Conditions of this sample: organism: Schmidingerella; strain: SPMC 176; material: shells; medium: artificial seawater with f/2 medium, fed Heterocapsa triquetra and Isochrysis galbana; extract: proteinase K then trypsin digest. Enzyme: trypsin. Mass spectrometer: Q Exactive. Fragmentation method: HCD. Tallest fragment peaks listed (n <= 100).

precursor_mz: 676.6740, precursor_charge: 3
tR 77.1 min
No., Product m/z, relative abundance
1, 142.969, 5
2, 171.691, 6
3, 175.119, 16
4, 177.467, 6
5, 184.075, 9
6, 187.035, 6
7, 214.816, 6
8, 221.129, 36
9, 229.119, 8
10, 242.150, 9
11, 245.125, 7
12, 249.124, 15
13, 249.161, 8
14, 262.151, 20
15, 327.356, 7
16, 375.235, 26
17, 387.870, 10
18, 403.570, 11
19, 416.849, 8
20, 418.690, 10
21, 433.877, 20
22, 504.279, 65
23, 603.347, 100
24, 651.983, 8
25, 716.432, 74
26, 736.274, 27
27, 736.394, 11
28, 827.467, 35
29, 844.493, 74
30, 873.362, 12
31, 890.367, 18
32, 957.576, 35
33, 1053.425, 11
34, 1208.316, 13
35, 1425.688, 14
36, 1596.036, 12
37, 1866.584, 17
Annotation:
603.347	y5
844.493	y7
716.432	y6
504.279	y4
221.129	a2
827.467	y7-NH3
957.576	y8
375.235	y3
262.151	y2
890.367	b9-H2O
175.119	y1
249.124	b2
1053.425	b10-H2O
242.150	internal-LQ
229.119	internal-VE
245.125	y2-NH3
Match: TFNAESNGSYLQLVEISR
Match probability: 0.99
Alternative assignments: none
PTMs: none | Elemental formula: C88H138N24O31 | Precursor mass error: +2.1 ppm | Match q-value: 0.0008 | Precursor neutral mass: 2027.000 Da | Termini: one end was not made by the enzyme